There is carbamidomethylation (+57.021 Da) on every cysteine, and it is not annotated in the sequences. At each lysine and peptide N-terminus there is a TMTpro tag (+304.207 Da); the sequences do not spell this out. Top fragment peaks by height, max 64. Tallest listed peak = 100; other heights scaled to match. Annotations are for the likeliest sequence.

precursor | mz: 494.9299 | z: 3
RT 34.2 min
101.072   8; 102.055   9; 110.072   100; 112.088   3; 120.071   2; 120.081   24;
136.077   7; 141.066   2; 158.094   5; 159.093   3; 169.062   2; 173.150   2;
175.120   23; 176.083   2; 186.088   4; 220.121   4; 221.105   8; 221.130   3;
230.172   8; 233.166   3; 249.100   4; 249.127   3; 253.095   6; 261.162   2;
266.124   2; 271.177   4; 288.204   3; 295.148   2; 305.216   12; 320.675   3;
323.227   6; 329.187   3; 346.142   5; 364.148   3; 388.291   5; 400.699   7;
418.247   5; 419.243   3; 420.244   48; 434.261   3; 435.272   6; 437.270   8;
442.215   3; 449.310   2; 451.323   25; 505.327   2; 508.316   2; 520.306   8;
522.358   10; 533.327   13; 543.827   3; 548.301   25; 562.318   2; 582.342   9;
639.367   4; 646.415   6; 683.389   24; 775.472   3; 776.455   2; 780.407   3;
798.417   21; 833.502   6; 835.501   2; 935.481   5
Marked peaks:
101.072: Imm-Q
110.072: Imm-H
112.088: Imm-R-NH3
120.081: Imm-F
158.094: y1-NH3
175.120: y1
233.166: internal-FL-CO
253.095: internal-HD
261.162: internal-FL
266.124: internal-QH
271.177: y2-NH3
288.204: y2
305.216: tag ion
400.699: b4(2+)
418.247: y3-NH3
420.244: b1
435.272: y3
442.215: b5-H2O(2+)
520.306: a2
548.301: b2
582.342: y4
683.389: y5
780.407: y6-H2O
798.417: y6
935.481: y7
Best hit: DQHDTFFLR
Assignment confidence: confident, 99%
Modifications: only the fixed ones
Formula: C61[13C]7H100N16[15N]2O19
Calculated mass: 1481.7588 Da
Error: +6.1 ppm
Share of listed intensity explained: 66%
Cleavages seen: 8 of 8
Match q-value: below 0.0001
Organism: Mus musculus
Measured neutral mass: 1481.768 Da
Residues the ladder does not order: none

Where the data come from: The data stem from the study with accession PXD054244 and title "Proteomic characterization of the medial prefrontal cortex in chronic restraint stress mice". Organism: Mus musculus. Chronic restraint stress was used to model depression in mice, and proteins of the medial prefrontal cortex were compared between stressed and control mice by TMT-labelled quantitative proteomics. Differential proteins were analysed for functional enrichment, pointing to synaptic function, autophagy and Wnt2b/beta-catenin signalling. Conditions of this sample: material: medial prefrontal cortex. The peptides come from proteins digested with trypsin. Instrument | Orbitrap Fusion Lumos.